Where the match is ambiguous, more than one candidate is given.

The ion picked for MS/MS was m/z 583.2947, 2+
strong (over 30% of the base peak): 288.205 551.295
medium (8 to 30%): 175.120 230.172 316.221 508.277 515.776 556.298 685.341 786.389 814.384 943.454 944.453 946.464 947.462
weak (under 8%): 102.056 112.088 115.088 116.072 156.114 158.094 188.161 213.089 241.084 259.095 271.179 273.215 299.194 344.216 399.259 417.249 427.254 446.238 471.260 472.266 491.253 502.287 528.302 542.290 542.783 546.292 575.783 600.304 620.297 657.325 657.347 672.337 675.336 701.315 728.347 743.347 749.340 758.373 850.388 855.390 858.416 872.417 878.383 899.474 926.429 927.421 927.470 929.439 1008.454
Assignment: (+229.16)-NM(+15.99)EEELR (0.99)
Theoretical neutral mass: 1164.5648 Da
Precursor error: +8.6 ppm
Explained intensity: 64%
Cleavages seen: 6 of 6
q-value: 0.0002
Protein: Transcriptional regulator, BadM/Rrf2 family (Dhaf_0818, B8FWZ5)
Precursor neutral mass: 1164.575 Da
Order not fixed by the main ion series: none
Ion assignments:
precursor-CH4SO++: 551.295
y2: 288.205
b5-CH4SO: 814.384
y1: 175.120
b4-CH4SO: 685.341
a1: 316.221
cleaved tag: 230.172
b3-CH4SO: 556.298
y1-NH3: 158.094
b1: 344.216
y4: 546.292
y2-NH3: 271.179
b5: 878.383
y3: 417.249
y6-CH4SO: 758.373
b2-CH4SO: 427.254
y5: 675.336
immonium E: 102.056
b4: 749.340
b6-CH4SO: 927.470
b3: 620.297
y5-H2O: 657.325
b2: 491.253
a5: 850.388
immonium R-NH3: 112.088

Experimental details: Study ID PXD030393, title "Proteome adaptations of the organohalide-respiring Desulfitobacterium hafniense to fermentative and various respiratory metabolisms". The origin of the sample is Desulfitobacterium hafniense DCB-2. Experimental condition: strain: DCB-2; material: cells; extract: OFF-Gel peptide fraction; fraction: 01. Digestion was done with trypsin. MS/MS on Orbitrap Fusion Lumos, fragmentation by HCD.